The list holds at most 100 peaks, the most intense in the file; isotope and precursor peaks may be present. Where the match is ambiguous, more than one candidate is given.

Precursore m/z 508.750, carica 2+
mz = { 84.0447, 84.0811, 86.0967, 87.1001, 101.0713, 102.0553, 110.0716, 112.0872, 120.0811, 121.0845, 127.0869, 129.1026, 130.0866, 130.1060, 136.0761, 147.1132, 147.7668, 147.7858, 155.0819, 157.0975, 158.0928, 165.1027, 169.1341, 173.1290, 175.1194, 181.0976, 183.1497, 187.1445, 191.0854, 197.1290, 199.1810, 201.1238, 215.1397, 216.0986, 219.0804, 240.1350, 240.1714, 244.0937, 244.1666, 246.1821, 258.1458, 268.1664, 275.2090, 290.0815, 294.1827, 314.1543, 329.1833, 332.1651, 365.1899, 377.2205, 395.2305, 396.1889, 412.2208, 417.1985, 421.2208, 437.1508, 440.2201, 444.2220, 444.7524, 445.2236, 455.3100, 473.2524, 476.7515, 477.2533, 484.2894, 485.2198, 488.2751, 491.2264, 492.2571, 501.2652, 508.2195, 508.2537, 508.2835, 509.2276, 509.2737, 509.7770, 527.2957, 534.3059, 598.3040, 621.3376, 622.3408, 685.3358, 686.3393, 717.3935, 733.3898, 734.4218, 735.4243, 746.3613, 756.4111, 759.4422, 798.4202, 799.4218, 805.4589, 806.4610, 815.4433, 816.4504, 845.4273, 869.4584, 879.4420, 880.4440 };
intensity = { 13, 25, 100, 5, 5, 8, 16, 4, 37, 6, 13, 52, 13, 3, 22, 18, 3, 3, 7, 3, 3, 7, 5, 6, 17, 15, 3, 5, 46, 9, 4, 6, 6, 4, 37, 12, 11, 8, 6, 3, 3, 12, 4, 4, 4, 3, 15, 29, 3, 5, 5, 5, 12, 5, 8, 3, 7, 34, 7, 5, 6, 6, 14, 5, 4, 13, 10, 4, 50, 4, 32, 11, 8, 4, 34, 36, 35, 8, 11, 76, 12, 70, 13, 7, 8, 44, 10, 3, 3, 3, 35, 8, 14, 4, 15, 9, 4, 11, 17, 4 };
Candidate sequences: {"M(+15.99)AISLYM(+15.99)R": 0.99}
Chemical formula: C43H73N11O13S2; Measured neutral mass: 1015.485 Da
Annotated peaks: 86.0967 -> immonium L/I, 87.1001 -> immonium L/I 13C, 112.0872 -> immonium R-NH3, 136.0761 -> immonium Y, 155.0819 -> b2-CH4SO, 158.0928 -> y1-NH3, 175.1194 -> y1, 191.0854 -> a2, 219.0804 -> b2, 268.1664 -> b3-CH4SO, 314.1543 -> b3-H2O, 332.1651 -> b3, 421.2208 -> y3-CH4SO, 476.7515 -> parent-CH4SO²⁺, 477.2533 -> parent-CH4SO²⁺ 13C, 485.2198 -> y3, 534.3059 -> y4-CH4SO, 598.3040 -> y4, 621.3376 -> y5-CH4SO, 622.3408 -> y5-CH4SO 13C, 685.3358 -> y5, 686.3393 -> y5 13C, 734.4218 -> y6-CH4SO, 735.4243 -> y6-CH4SO 13C, 798.4202 -> y6, 799.4218 -> y6 13C, 805.4589 -> y7-CH4SO, 806.4610 -> y7-CH4SO 13C, 869.4584 -> y7

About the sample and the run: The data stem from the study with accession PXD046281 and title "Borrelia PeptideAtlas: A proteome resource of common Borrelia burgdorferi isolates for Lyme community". The sample originates from Borreliella burgdorferi. Recorded for this sample: run type: fraction series; strain: B31-5A4; extract: total proteome, high pH reversed-phase fractionation; fraction: fraction 14.